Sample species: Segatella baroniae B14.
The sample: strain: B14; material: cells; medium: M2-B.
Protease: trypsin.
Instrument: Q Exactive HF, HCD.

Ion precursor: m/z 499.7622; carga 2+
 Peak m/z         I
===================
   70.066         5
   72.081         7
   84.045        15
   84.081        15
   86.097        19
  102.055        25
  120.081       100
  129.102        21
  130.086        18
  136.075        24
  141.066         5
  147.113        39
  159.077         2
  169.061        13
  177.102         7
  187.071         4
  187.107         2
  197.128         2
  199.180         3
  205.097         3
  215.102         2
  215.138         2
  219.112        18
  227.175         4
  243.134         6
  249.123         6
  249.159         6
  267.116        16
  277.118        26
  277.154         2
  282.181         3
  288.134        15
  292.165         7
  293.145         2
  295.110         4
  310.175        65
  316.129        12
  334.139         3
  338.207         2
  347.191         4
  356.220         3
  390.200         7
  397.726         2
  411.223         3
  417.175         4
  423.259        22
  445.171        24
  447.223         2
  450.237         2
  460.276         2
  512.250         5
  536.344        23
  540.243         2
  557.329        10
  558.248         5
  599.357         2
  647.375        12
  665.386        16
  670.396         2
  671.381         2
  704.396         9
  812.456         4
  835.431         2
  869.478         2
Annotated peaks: 147.113 y1+ +K; 310.175 y2+ +Y; 423.259 y3+ +I; 536.344 y4+ +L; 665.386 y5+ +E; 812.456 y6+ +F; 869.478 y7+ +G; 187.071 b2+ +EG; 334.139 b3+ +F; 129.102 y1-H2O+; 130.086 y1-NH3+; 292.165 y2-H2O+; 647.375 y5-H2O+; 397.726 y6-H2O++; 169.061 b2-H2O+; 316.129 b3-H2O+; 445.171 b4-H2O+; 102.055 a1+; 159.077 a2+; 177.102 int GF-CO; 199.180 int LI-CO; 205.097 int GF; 215.138 int EL-CO; 227.175 int LI; 243.134 int EL; 249.123 int FE-CO; 249.159 int IY-CO; 277.118 int FE; 277.154 int IY; 338.207 int ELI-H2O; 356.220 int ELI; 390.200 int FEL; 447.223 int GFEL; 84.045 immonium E-H2O; 84.081 immonium K-NH3; 86.097 immonium L/I; 120.081 immonium F; 136.075 immonium Y
Candidates:
  EGFELIYK | confident, 99%
Modified residues: none
Molecular formula: C48H71N9O14
Calculated mass: 997.5120 Da
Precursor mass error: -2.2 ppm
Cleavages seen: 7 of 7
Source protein: Protein GrpE (grpE, D8DYR4)
Organism: Segatella baroniae
Measured neutral mass: 997.510 Da
Residues the ladder does not order: none